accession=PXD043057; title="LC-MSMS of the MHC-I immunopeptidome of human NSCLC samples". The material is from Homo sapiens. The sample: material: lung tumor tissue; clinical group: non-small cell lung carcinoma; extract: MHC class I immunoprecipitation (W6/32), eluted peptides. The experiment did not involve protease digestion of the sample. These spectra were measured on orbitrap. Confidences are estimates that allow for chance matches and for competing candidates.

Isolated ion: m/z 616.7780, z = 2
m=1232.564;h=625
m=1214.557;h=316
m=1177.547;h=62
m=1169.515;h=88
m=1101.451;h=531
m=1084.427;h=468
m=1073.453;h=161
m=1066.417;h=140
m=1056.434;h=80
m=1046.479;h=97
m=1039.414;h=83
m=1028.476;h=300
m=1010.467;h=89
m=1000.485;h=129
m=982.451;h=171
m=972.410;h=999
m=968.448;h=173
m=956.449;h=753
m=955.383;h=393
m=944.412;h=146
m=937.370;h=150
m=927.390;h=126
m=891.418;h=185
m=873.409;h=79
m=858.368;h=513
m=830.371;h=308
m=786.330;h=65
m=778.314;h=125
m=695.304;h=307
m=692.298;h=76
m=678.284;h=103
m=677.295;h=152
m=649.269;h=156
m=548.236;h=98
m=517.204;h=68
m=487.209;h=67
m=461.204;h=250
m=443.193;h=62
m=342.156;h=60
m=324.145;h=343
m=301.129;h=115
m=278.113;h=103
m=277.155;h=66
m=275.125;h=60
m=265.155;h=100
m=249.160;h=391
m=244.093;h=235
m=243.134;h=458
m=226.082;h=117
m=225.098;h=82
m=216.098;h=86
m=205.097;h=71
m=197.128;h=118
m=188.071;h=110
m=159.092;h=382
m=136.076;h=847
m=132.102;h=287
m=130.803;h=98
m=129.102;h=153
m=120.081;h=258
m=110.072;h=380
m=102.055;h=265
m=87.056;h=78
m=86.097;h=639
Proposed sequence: WHHSFYNEL
Conf.: 99%
Other possibilities: none in contention
PTMs: none
Explained intensity: 62%
Backbone bonds with an ion: 7 of 8
Observed mass: 1231.541 Da
Residues the ladder does not order: W1-H2
Fragment annotation:
m=1232.564;h=625 n/a
m=1214.557;h=316 n/a
m=1177.547;h=62 n/a
m=1169.515;h=88 n/a
m=1101.451;h=531 b8+
m=1084.427;h=468 b8-NH3+
m=1073.453;h=161 a8+
m=1066.417;h=140 n/a
m=1056.434;h=80 n/a
m=1046.479;h=97 n/a
m=1039.414;h=83 n/a
m=1028.476;h=300 n/a
m=1010.467;h=89 n/a
m=1000.485;h=129 n/a
m=982.451;h=171 n/a
m=972.410;h=999 b7+
m=968.448;h=173 n/a
m=956.449;h=753 n/a
m=955.383;h=393 b7-NH3+
m=944.412;h=146 a7+
m=937.370;h=150 n/a
m=927.390;h=126 n/a
m=891.418;h=185 n/a
m=873.409;h=79 n/a
m=858.368;h=513 b6+
m=830.371;h=308 a6+
m=786.330;h=65 n/a
m=778.314;h=125 n/a
m=695.304;h=307 b5+
m=692.298;h=76 n/a
m=678.284;h=103 n/a
m=677.295;h=152 b5-H2O+
m=649.269;h=156 n/a
m=548.236;h=98 b4+
m=517.204;h=68 n/a
m=487.209;h=67 n/a
m=461.204;h=250 b3+
m=443.193;h=62 b3-H2O+
m=342.156;h=60 n/a
m=324.145;h=343 b2+
m=301.129;h=115 n/a
m=278.113;h=103 int(YN)
m=277.155;h=66 n/a
m=275.125;h=60 int(HH)
m=265.155;h=100 n/a
m=249.160;h=391 n/a
m=244.093;h=235 int(NE)
m=243.134;h=458 y2-H2O+
m=226.082;h=117 int(NE-H2O)
m=225.098;h=82 int(HS)
m=216.098;h=86 int(NE-CO)
m=205.097;h=71 n/a
m=197.128;h=118 n/a
m=188.071;h=110 n/a
m=159.092;h=382 immonium W
m=136.076;h=847 immonium Y
m=132.102;h=287 y1+
m=130.803;h=98 n/a
m=129.102;h=153 n/a
m=120.081;h=258 immonium F
m=110.072;h=380 immonium H
m=102.055;h=265 immonium E
m=87.056;h=78 immonium N
m=86.097;h=639 immonium L/I